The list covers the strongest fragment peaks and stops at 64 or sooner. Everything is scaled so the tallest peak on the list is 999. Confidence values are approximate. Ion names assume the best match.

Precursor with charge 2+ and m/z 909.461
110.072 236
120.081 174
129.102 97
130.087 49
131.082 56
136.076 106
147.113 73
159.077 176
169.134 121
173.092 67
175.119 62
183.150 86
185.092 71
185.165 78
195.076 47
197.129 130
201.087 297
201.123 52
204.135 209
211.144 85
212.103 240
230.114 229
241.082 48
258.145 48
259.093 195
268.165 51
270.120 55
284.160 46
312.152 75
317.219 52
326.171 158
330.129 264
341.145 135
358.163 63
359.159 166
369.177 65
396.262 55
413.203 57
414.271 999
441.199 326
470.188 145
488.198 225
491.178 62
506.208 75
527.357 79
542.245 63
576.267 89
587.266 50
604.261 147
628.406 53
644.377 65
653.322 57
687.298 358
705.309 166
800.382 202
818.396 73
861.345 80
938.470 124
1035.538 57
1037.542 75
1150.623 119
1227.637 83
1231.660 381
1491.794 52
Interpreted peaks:
- y1, 147.113
- y2, 204.135
- y3, 317.219
- y4, 414.271
- y5, 527.357
- y6, 628.406
- y9, 1035.538
- y11, 1231.660
- b2, 159.077
- b3, 230.114
- b4, 359.159
- b5, 488.198
- b6, 587.266
- y1-H2O, 129.102
- y1-NH3, 130.087
- y4-H2O, 396.262
- b3-H2O, 212.103
- b4-H2O, 341.145
- b5-H2O, 470.188
- a2, 131.082
- internal VP-CO, 169.134
- internal AE-CO, 173.092
- internal IP-CO, 183.150
- internal VP, 197.129
- internal AE, 201.087
- internal IP, 211.144
- internal EE-H2O, 241.082
- internal EE, 259.093
- internal PLG, 268.165
- internal EVP, 326.171
- internal AEE, 330.129
- internal EEV, 358.163
- internal PVED, 441.199
- internal PVEDY, 604.261
- internal PVEDYT, 705.309
- imm(Y), 136.076
Assignment: SAAEEVPVEDYTIPLGK
Chance of being right: 99%
Modified residues: none
Theoretical neutral mass: 1816.9095 Da
Matched intensity: 69%
Bonds covered: 12 of 16
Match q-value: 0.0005
Observed mass: 1816.907 Da

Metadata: Species listed for the study: Spodoptera frugiperda and Trichoplusia ni. Sample details: strain: Sf21; material: cells; extract: tryptic peptides, high pH reversed-phase prefractionated; method: MaxQuant Andromeda peak list, HCD FTMS. Peptides were produced with trypsin as the protease. Fragment m/z values are singly charged equivalents where a charge could be assigned, and as recorded otherwise.